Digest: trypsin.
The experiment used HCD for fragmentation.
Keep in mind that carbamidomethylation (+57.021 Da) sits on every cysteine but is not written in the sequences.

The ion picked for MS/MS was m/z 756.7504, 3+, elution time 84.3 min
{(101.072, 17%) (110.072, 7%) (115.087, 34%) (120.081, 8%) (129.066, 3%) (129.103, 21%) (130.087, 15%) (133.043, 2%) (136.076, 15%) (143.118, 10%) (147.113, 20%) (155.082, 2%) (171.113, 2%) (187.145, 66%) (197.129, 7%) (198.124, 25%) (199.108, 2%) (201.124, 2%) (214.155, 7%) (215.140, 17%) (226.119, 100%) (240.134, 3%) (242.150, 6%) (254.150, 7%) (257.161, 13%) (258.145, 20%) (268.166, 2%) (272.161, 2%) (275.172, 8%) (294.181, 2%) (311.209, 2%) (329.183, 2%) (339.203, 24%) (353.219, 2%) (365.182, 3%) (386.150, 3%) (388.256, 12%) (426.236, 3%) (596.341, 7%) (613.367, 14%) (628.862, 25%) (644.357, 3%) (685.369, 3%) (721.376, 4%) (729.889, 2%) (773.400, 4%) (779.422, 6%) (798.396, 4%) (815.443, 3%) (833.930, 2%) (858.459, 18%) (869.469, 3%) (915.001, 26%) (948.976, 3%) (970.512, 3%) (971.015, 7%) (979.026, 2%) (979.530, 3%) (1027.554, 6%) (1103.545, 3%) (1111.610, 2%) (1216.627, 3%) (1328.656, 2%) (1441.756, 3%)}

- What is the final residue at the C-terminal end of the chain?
  Lysine, symbol K.

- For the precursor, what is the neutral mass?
  2267.229 Da, where the mass equals 3 times (m/z − 1.00728).

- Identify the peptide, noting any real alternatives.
  TLPQLSAVSDIRTICPQLQK [0.99]

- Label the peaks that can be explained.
  imm. Q at 101.07, y1-18 at 129.10, y1-17 at 130.09, imm. C(cam) at 133.04, int(AV-28) at 143.12, y1 at 147.11, int(AV) at 171.11, a2 at 187.15, b2-18 at 197.13, int(PQ-28) at 198.12, int(LS) at 201.12, int(QL-28) at 214.16, b2 at 215.14, int(PQ) at 226.12, int(QL) at 242.15, int(LSA-18) at 254.15, y2-18 at 257.16, y2-17 at 258.15, int(LSA) at 272.16, y2 at 275.17, b3-18 at 294.18, int(QLS) at 329.18, int(LPQ) at 339.20, int(CPQ) at 386.15, y3 at 388.26, int(PQLS) at 426.24, y5-17 at 596.34, y5 at 613.37, y10^2 at 628.86, y18^3 at 685.37, y12-17^2 at 721.38, y12^2 at 729.89, y6 at 773.40, y13^2 at 779.42, y15^2 at 858.46, y16^2 at 915.00, y8-17 at 970.51, y17^2 at 979.03, y17^2+i at 979.53, y18^2 at 1027.55, y12-17 at 1441.76